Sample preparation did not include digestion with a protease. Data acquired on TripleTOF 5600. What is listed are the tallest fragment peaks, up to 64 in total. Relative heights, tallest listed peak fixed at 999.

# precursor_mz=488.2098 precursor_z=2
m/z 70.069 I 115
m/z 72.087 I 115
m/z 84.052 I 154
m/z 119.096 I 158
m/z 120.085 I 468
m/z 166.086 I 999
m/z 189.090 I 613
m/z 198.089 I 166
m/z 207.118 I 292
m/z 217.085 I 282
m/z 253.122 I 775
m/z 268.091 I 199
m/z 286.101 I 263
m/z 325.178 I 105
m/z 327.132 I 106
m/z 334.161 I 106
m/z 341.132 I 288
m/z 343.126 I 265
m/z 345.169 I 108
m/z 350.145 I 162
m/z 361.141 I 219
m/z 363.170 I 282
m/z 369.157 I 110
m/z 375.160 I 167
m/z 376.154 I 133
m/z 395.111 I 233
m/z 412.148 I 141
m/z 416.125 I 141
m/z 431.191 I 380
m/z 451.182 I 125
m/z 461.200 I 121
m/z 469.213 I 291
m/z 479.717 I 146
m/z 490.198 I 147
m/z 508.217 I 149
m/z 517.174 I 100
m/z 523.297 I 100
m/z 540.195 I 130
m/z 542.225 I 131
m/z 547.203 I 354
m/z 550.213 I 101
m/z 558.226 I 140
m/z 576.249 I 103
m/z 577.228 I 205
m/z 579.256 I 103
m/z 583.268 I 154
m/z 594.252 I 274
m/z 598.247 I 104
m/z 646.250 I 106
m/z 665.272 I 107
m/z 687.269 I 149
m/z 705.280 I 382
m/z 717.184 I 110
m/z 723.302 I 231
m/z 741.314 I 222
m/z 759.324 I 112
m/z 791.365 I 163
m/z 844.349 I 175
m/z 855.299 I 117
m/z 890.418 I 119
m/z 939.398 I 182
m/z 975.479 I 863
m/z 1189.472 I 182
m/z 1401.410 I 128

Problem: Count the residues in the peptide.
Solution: 9 residues.

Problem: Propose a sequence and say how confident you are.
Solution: SEGSFSQSF (confidence 99%)

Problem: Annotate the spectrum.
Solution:
120.085 Imm-F
166.086 y1
189.090 a2
217.085 b2
253.122 y2
343.126 b4-H2O
361.141 b4
363.170 y3-H2O
451.182 y4-NH3
490.198 b5-H2O
508.217 b5
577.228 b6-H2O
598.247 y5-NH3
705.280 b7-H2O
723.302 b7
741.314 y7-H2O
759.324 y7

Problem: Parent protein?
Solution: Kinesin-like protein KIF21B (KIF21B, O75037), residues 1114 to 1122.

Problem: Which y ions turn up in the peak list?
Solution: y1, y2 and y7.

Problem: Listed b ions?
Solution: b2, b4, b5 and b7.

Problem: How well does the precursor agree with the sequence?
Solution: The theoretical m/z is 488.2063, which gives an error of +7.1 ppm.